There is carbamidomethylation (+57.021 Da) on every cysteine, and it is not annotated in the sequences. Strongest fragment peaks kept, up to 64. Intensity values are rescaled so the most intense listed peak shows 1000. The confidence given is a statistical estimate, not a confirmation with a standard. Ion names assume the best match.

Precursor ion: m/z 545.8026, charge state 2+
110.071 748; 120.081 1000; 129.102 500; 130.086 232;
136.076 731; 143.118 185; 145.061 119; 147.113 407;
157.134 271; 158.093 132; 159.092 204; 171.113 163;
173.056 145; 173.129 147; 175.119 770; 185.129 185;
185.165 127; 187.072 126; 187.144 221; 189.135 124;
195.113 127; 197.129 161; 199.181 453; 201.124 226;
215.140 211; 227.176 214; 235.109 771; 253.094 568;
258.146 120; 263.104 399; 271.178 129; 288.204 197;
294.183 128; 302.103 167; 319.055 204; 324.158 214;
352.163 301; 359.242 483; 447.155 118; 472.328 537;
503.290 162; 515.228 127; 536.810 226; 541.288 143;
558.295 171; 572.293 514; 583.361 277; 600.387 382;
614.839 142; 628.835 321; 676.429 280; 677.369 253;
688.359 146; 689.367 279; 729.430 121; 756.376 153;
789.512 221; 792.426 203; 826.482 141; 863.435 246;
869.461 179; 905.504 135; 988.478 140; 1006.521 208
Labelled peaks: 147.113 y1 +K | 676.429 y6 | 789.512 y7 +L | 173.056 b2 +DG | 302.103 b3 +E | 129.102 y1-H2O | 130.086 y1-NH3 | 145.061 a2
Match: DGELTLTTLK
How sure: 90%
Elemental formula: C47H83N11O18
Matched intensity: 12%
Protein's organism: Zalophus californianus
Observed mass: 1089.591 Da
Order not shown by the fragments: D1-G2, T5-L9

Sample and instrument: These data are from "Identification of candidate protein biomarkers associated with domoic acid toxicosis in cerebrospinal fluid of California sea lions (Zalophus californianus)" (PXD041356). The sample comes from Zalophus californianus. Sample details: material: cerebrospinal fluid; setting: stranded animals in rehabilitation, collected post-mortem. Digestion was done with trypsin. For these measurements the instrument was Orbitrap Fusion Lumos.